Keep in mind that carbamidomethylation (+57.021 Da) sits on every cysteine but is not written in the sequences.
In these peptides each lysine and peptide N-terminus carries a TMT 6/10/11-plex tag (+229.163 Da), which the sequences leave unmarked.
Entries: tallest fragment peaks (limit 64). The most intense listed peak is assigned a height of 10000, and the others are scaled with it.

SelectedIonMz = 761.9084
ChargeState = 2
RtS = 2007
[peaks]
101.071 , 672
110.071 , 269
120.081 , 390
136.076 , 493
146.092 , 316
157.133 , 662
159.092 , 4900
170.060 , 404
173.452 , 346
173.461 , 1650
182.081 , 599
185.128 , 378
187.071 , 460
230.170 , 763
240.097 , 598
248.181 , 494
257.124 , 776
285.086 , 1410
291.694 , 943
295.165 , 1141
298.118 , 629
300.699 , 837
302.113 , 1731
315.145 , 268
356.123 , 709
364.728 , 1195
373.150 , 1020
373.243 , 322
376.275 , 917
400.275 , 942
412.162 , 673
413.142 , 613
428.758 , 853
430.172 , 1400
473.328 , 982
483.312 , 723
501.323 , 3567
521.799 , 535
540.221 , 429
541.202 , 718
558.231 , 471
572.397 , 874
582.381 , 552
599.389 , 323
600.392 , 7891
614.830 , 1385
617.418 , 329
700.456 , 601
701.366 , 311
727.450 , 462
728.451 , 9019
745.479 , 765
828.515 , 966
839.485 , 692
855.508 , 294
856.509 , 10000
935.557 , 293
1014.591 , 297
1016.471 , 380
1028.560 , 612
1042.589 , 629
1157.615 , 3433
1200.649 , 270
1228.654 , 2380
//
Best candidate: GLTVQQWDALY
Probability: 0.99
Molecular formula: C68[13C]4H108N15[15N]O20
Precursor error: -0.5 ppm
Matched intensity: 74%
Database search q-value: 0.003
Protein match: Phosphoacetylglucosamine mutase (PGM3, O95394)
Position in protein: 434-444
Neutral mass: 1521.802 Da
Termini: one end was not made by the enzyme
Ion assignments: 856.509 b6, 728.451 b5, 600.392 b4, 159.092 W immonium, 501.323 b3, 1157.615 b8, 1228.654 b9, 302.113 internal WD, 430.172 internal QWD, 295.165 y2, 373.150 internal WDA, 473.328 a3, 828.515 a6, 400.275 b2, 572.397 a4, 257.124 internal QQ, 230.170 tag ion, 483.312 b3-H2O, 839.485 b6-NH3, 101.071 Q immonium, 157.133 internal AL-CO, 1042.589 b7, 700.456 a5, 182.081 y1, 582.381 b4-H2O, 136.076 Y immonium, 558.231 internal QQWD, 187.071 internal DA, 185.128 internal AL, 1014.591 a7, 315.145 internal QW

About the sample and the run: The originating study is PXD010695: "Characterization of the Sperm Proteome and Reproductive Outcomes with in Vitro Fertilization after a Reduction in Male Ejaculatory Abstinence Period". The sample derives from Homo sapiens. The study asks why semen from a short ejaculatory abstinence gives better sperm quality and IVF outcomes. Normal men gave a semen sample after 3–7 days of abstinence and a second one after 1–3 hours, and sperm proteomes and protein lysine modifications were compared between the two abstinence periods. Sperm proteins digested with trypsin; label-free LC-MS/MS proteomics and analysis of lysine modifications (trimethyl, butyryl, propionyl, malonyl). The sample: material: sperm from semen; clinical group: normal. Proteolytic enzyme: trypsin. Fragmentation: HCD; instrument: Orbitrap Fusion.